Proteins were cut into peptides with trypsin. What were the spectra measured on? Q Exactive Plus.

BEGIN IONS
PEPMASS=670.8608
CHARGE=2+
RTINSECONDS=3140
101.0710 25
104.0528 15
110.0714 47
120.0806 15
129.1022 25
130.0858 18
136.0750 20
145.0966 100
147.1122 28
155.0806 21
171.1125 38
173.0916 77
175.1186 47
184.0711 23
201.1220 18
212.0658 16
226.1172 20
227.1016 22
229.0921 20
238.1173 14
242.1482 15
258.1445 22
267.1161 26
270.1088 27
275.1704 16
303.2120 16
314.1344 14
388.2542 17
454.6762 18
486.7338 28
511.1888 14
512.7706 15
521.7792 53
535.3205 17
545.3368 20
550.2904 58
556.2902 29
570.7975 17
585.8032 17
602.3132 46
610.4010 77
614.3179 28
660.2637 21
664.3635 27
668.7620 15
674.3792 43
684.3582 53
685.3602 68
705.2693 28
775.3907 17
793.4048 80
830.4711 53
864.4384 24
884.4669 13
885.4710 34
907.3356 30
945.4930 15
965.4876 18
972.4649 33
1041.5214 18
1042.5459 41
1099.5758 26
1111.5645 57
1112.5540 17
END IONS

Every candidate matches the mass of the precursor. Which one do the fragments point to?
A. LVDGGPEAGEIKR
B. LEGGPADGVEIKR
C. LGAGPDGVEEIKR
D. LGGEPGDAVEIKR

The answer is C, LGAGPDGVEEIKR.

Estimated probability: 0.99
Fragment matches:
b2	171.1125
y1	175.1186
internal AGP	226.1172
b3	242.1482
internal GPD	270.1088
y2	303.2120
y9-H2O^2	512.7706
y9^2	521.7792
y4	545.3368
y10^2	550.2904
y11^2	585.8032
y12^2	614.3179
y5	674.3792
y7	830.4711
y8	945.4930
y9	1042.5459
y10	1099.5758